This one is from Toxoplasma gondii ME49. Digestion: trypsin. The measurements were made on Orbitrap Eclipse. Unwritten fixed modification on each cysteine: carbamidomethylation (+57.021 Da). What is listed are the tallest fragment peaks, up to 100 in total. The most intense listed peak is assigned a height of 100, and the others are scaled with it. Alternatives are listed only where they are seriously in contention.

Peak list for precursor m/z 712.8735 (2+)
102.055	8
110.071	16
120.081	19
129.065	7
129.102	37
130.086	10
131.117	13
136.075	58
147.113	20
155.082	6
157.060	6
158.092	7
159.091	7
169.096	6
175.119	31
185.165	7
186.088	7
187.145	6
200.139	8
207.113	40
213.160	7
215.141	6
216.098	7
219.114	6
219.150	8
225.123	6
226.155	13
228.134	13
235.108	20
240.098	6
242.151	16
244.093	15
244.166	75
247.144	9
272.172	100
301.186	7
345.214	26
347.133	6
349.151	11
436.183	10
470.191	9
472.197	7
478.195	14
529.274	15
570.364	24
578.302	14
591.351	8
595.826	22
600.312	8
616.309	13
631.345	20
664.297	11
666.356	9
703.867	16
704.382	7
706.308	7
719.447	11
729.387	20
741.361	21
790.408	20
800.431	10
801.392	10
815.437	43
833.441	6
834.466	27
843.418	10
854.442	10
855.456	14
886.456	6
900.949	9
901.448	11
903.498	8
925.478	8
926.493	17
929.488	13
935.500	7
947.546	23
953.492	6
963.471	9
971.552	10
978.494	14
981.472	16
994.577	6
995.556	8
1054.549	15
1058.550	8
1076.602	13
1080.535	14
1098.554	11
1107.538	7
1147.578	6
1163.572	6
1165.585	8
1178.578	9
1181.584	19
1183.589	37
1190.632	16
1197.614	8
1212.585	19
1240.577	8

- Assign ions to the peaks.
  immonium E at 102.055 | immonium F at 120.081 | y1-H2O at 129.102 | y1-NH3 at 130.086 | immonium Y at 136.075 | y1 at 147.113 | a2 at 207.113 | y2-H2O at 226.155 | b2 at 235.108 | y2 at 244.166 | y3 at 345.214 | b3 at 349.151 | b4 at 478.195 | y5 at 591.351 | y10++ at 595.826 | y11++ at 631.345 | p-H2O++ at 703.867 | b6 at 706.308 | y6 at 719.447 | y7 at 834.466 | b8 at 981.472 | y9 at 1076.602 | b9 at 1080.535 | b10-H2O at 1163.572 | b10 at 1181.584 | y10 at 1190.632

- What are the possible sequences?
  YANELDKFVTPK (high)

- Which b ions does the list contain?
  b2, b3, b4, b6, b8, b9 and b10.

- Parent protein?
  histone acetyltransferase (GCN5B, S8F3V2), residues 973 to 984.

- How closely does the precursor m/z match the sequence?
  Theory gives m/z 712.8746; the error is then -1.6 ppm.

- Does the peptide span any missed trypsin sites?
  Missed sites: 1, after K7.